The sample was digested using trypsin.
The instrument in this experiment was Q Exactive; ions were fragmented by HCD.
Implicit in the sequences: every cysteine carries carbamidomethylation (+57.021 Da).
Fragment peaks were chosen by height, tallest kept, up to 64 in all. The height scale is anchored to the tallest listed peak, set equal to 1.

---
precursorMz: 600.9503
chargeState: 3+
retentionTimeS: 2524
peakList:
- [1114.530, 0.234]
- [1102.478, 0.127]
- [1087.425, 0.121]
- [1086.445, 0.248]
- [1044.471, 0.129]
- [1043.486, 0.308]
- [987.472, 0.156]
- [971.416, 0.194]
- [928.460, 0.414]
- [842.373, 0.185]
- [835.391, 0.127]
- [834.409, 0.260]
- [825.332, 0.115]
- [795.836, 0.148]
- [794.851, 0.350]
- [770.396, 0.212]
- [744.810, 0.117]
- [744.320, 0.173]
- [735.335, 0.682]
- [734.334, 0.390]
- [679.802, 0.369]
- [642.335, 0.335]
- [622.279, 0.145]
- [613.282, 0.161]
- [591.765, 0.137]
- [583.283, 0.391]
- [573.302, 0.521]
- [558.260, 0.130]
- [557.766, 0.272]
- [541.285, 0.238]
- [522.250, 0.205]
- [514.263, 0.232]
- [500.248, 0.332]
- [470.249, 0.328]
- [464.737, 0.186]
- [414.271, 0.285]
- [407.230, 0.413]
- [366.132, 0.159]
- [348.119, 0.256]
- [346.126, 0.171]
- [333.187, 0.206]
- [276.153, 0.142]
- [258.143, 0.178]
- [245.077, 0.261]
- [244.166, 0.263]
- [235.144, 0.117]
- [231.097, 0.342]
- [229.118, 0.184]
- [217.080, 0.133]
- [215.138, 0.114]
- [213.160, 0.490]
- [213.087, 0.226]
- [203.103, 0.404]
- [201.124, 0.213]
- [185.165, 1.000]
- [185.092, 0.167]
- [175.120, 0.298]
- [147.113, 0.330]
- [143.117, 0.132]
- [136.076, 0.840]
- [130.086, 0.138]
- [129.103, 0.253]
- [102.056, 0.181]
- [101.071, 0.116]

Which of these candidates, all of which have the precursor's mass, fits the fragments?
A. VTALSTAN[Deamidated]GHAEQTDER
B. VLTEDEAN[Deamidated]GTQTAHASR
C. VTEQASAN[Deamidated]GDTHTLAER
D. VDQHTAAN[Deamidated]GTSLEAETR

B - VLTEDEAN[Deamidated]GTQTAHASR. Compare the matched b and y ions: 2 for A, 17 for B, 5 for C and 1 for D.

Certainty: 0.99
Fragment ions:
Imm-Q: 101.071
Imm-E: 102.056
y1: 175.120
a2: 185.165
b2: 213.160
y3: 333.187
internal-TED: 346.126
y9^2: 464.737
y4: 470.249
y10^2: 522.250
y5: 541.285
y11^2: 557.766
y12-18^2: 613.282
y12^2: 622.279
y6: 642.335
y13^2: 679.802
y14^2: 744.320
y7: 770.396
y15^2: 794.851
y16-18^2: 842.373
y9: 928.460
y10: 1043.486
y11: 1114.530